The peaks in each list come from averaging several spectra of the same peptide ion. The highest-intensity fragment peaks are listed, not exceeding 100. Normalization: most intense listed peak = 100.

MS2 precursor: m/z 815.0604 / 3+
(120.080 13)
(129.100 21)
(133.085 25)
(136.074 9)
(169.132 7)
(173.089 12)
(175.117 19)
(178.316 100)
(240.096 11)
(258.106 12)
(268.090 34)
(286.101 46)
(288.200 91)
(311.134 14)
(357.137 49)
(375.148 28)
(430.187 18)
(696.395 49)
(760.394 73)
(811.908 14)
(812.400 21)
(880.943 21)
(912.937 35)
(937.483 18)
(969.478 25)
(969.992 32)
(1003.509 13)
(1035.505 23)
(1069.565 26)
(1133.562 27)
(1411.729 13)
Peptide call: N(deam)STAMLTTFNEVNMKPIM(ox)DLR (90%)
Calculated monoisotopic mass: 2442.1593 Da | Intensity explained: 68% | Cleavages seen: 8 of 20 | Protein: Dihydrolipoyllysine-residue succinyltransferase component of 2-oxoglutarate dehydrogenase complex (sucB, P0AFG6) | Taxon: Escherichia coli
Identified fragments: 120.080 (imm. F), 173.089 (int TA), 175.117 (y1), 286.101 (b3-H2O), 288.200 (y2), 357.137 (b4-H2O), 375.148 (b4), 696.395 (y6-CH4SO), 760.394 (y6), 811.908 (y13^2+), 812.400 (y13^2+ M+1), 880.943 (y15-CH4SO^2+), 912.937 (y15^2+), 937.483 (y16-CH4SO^2+), 969.478 (y16^2+), 969.992 (y16^2+ M+1), 1069.565 (y9-CH4SO), 1133.562 (y9), 1411.729 (y12-CH4SO)

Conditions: Sample from Escherichia coli. Ions fragmented via HCD.